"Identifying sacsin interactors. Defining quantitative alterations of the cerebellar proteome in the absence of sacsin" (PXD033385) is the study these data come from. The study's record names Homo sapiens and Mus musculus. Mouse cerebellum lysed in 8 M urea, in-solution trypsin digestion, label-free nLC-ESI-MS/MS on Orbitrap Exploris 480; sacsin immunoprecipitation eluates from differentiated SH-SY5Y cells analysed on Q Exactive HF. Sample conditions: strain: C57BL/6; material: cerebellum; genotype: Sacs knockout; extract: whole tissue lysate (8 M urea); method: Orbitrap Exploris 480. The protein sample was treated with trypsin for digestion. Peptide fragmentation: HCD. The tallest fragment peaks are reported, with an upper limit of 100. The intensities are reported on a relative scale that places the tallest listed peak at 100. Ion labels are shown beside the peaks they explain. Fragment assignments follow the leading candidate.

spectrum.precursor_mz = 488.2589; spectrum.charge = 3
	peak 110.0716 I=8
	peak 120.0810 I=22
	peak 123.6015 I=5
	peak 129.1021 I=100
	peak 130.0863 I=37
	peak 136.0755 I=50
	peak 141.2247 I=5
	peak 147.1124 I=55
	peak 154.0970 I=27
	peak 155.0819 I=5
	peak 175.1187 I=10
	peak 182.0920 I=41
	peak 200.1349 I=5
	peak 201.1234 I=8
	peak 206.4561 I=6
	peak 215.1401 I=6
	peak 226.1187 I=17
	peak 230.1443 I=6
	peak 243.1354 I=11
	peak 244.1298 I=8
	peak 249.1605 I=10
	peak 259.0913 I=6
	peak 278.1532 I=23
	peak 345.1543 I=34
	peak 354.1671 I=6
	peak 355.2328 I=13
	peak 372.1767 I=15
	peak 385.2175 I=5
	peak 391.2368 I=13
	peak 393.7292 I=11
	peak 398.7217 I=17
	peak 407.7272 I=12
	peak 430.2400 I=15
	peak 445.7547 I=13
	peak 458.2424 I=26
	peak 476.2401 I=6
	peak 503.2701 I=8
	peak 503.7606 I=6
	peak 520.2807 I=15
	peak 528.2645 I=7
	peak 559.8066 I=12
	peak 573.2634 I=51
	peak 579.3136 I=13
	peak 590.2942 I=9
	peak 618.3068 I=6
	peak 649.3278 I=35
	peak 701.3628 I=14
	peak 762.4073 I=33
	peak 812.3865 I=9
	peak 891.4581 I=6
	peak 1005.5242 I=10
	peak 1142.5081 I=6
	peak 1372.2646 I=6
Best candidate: no peptide assigned
Measured neutral mass: 1461.755 Da